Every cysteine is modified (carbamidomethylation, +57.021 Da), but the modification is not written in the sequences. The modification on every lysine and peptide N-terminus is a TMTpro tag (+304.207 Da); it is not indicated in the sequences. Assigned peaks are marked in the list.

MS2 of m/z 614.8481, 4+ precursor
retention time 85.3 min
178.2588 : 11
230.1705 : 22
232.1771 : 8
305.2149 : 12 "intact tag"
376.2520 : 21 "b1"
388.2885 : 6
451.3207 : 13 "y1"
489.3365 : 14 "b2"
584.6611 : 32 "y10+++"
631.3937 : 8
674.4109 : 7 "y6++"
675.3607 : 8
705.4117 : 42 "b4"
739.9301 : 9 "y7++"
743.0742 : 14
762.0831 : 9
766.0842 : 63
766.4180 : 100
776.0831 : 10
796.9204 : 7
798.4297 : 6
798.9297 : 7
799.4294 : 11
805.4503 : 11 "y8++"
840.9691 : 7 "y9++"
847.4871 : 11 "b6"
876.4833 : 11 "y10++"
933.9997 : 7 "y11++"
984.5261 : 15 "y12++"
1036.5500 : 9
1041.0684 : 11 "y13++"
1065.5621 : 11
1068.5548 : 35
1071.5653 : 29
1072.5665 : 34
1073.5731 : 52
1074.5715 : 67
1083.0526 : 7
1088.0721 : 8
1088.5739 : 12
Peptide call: AITDAAMMAEELKK and a sodium ion in place of a proton (+21.982 Da), position not fixed by the fragments
Assignment confidence: fairly high, 90%
Not ruled out: none

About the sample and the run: Species: Mus musculus. Experimental condition: material: heart. Protease: trypsin. Measured on Orbitrap Fusion Lumos (HCD).